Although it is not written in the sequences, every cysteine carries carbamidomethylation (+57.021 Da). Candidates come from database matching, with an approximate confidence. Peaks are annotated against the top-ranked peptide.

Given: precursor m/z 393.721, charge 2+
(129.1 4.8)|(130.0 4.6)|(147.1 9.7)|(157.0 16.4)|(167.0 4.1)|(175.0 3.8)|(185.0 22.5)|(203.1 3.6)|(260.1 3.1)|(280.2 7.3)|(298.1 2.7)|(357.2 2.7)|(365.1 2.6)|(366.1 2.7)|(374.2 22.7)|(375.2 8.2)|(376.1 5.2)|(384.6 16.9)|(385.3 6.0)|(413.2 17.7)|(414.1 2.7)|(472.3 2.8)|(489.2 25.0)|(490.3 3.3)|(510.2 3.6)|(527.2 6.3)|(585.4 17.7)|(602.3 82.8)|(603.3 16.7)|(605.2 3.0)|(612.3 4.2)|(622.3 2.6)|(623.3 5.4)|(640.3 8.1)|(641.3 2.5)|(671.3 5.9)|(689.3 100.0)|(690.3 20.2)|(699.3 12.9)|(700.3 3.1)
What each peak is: 129.1 y1-H2O, 147.1 y1, 157.0 a2, 167.0 b2-H2O, 185.0 b2, 260.1 y2, 280.2 b3-H2O, 298.1 b3, 357.2 y3-NH3, 374.2 y3, 375.2 y3+i, 384.6 precursor-H2O^2, 413.2 b4, 414.1 b4+i, 472.3 y4-NH3, 489.2 y4, 490.3 y4+i, 510.2 b5-NH3, 527.2 b5, 602.3 y5, 603.3 y5+i, 612.3 a6, 622.3 b6-H2O, 623.3 b6-NH3, 640.3 b6, 641.3 b6+i, 671.3 y6-H2O, 689.3 y6, 690.3 y6+i
Top candidate: PSIDNIK
Match confidence: 99%
Other contenders: -
Mods: none | Formula: C34H59N9O12 | Explained intensity: 87% | Bonds covered: 6 of 6 | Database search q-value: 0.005 | Cleavage: one end was not made by the enzyme

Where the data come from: The sample: run type: standard; material: synthetic tryptic peptide pool. The instrument in this experiment was Orbitrap Fusion ETD; ions were fragmented by CID. Fragment m/z values are accurate only to about 0.5. The peptides are synthetic standards.